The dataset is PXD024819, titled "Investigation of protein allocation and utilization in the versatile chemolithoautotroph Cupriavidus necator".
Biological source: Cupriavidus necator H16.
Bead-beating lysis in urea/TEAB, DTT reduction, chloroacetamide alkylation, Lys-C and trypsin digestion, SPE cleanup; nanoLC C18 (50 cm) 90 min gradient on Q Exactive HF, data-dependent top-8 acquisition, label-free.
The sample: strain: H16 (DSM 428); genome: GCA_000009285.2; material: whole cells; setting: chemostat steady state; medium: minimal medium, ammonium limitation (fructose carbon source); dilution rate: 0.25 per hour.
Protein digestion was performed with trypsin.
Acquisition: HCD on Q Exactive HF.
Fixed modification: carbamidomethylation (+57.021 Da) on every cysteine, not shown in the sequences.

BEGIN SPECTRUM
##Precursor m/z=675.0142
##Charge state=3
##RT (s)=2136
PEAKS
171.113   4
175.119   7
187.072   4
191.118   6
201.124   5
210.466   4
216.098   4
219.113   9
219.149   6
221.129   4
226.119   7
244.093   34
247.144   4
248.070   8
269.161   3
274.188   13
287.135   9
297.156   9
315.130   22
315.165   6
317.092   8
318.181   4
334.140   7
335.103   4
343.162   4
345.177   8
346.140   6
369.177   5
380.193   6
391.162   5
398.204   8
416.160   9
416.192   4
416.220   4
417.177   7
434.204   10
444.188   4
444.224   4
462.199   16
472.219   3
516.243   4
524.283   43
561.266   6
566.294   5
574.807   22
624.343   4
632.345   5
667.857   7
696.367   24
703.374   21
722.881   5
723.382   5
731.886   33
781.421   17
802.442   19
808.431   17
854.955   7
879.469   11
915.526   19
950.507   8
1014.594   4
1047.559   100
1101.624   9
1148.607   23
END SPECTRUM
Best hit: GADAFVAGSVTPAAGGKYEVR
ID confidence: high
Formula: C89H139N25O29
Monoisotopic mass: 2022.0171 Da
Precursor mass error: +1.8 ppm
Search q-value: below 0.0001
Protein match: Tol-Pal system protein TolB (tolB, Q0K7W5)
Position in protein: 124-144
Protein's organism: Cupriavidus necator
Precursor neutral mass: 2022.021 Da
Residues whose order the peaks leave open: G1-D3, G15-K17, Y18-E19
Matched peaks:
171.113  VA internal
175.119  y1
187.072  AD internal
191.118  AF-CO internal
201.124  VT internal
216.098  a3
219.113  AF internal
219.149  FV-CO internal
244.093  b3
247.144  FV internal
274.188  y2
287.135  a4
297.156  PAAG internal
315.130  b4
315.165  VAGS internal
318.181  AFV internal
334.140  DAF internal
345.177  GSVT internal
434.204  a5
444.188  b5-H2O
462.199  b5
524.283  y10²⁺
561.266  b6
566.294  y4
574.807  y11²⁺
624.343  y12²⁺
667.857  y13²⁺
696.367  y14²⁺
722.881  y15-H2O²⁺
723.382  y15-H2O²⁺ M+1
731.886  y15²⁺
781.421  y16²⁺
808.431  y7
854.955  y17²⁺
879.469  y8
950.507  y9
1047.559  y10
1148.607  y11
Looks chimeric with: SCSVLVATDVAAR/2 at m/z 674.85, with b2 248.070, b3 335.103, y7 703.374, y8 802.442, y9 915.526, y10 1014.594, y11 1101.624